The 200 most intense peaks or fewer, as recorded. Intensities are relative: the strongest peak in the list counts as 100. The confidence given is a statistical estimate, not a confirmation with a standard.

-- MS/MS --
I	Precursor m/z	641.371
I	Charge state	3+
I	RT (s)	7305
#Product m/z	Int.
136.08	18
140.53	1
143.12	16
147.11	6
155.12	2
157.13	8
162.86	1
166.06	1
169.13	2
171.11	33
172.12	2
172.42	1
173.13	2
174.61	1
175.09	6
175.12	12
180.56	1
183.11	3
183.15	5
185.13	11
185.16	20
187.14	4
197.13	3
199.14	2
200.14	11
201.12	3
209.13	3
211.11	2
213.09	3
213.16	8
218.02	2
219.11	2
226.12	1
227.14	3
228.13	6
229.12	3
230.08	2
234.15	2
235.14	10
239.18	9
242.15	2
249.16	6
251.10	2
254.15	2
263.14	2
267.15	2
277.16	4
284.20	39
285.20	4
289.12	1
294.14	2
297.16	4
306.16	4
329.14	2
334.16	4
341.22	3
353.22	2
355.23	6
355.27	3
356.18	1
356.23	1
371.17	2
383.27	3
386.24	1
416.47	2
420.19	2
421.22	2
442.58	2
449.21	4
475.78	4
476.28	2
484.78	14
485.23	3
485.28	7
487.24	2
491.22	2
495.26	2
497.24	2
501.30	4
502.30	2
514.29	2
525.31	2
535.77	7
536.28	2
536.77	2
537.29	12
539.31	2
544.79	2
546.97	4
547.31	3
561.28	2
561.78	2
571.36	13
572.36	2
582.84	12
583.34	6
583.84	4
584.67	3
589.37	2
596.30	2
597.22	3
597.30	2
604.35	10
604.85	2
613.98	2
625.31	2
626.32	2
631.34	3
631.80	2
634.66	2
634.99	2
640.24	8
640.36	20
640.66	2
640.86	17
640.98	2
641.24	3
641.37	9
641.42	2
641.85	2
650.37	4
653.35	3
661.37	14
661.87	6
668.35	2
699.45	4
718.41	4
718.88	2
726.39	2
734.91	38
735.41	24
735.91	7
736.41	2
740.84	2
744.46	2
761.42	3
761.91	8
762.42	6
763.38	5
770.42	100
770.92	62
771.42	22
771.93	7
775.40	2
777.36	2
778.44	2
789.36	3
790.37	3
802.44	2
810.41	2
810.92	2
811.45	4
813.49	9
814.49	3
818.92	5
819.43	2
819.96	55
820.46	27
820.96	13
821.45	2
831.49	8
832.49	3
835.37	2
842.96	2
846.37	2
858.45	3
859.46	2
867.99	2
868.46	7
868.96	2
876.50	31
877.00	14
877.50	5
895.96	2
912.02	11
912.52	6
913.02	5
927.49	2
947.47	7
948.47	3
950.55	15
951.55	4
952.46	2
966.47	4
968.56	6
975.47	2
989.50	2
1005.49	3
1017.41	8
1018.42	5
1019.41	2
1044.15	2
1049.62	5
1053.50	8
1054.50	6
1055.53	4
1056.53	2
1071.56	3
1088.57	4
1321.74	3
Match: VALVAFNSAVHNKPSLVR, very high
Mods: none | Bond coverage: 14 of 17 | Protein: Cullin-associated NEDD8-dissociated protein 1 (Cand1, Q9VKY2) | Taxon: Drosophila melanogaster
Marked peaks: y14 2+ = 770.42, y14 2+ isotope = 770.92, y15 2+ = 819.96, b3 = 284.20, y13 2+ = 734.91, b2 = 171.11, y16 2+ = 876.50, y15 2+ isotope = 820.46, y13 2+ isotope = 735.41, y14 2+ 2nd isotope = 771.42, int LV-CO = 185.16, a2 = 143.12, y8 = 950.55, y16 2+ isotope = 877.00, y12 2+ = 661.37, y5 = 571.36, y15 2+ 2nd isotope = 820.96, y1 = 175.12, int AL = 185.13, y17 2+ = 912.02, y11 2+ = 604.35, p 3+ = 641.37, y7 = 813.49, int AL-CO = 157.13, int LV = 213.16, y14-NH3 2+ = 761.91, y14 2+ 3rd isotope = 771.93, y13 2+ 2nd isotope = 735.91, int ALVA = 355.23, y17 2+ isotope = 912.52, y14-NH3 2+ isotope = 762.42, y12 2+ isotope = 661.87, y16 2+ 2nd isotope = 877.50, y9 = 1049.62, y17 2+ 2nd isotope = 913.02, y8 2+ = 475.78, y6 = 699.45, y8 isotope = 951.55, y15-NH3 2+ = 811.45, b3 isotope = 285.20, y15 3+ = 546.97, y12 = 1321.74, a4 = 355.27, y7 isotope = 814.49, int SL = 201.12, y16 3+ = 584.67, y14-H2O 2+ = 761.42, y15 3+ isotope = 547.31, int SL-H2O = 183.11, b4 = 383.27, b2 isotope = 172.12, int AFNS = 420.19, y13-NH3 2+ = 726.39, y9 2+ = 525.31, y16-NH3 2+ = 867.99, y13 2+ 3rd isotope = 736.41, int SL-CO = 173.13, y5 isotope = 572.36, y11 2+ isotope = 604.85, b8 = 802.44, int AF = 219.11, y8 2+ isotope = 476.28

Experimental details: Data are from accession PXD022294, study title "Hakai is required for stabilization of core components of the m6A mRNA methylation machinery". The analysed material came from Drosophila melanogaster. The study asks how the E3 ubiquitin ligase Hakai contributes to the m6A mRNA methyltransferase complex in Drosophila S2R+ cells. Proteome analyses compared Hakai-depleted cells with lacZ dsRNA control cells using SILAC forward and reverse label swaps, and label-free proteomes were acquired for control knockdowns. The sample: strain: S2R+; material: cells; genotype: control knockdown (lacZ dsRNA). Protease: trypsin. Fragmentation by HCD; spectra measured on Q Exactive Plus.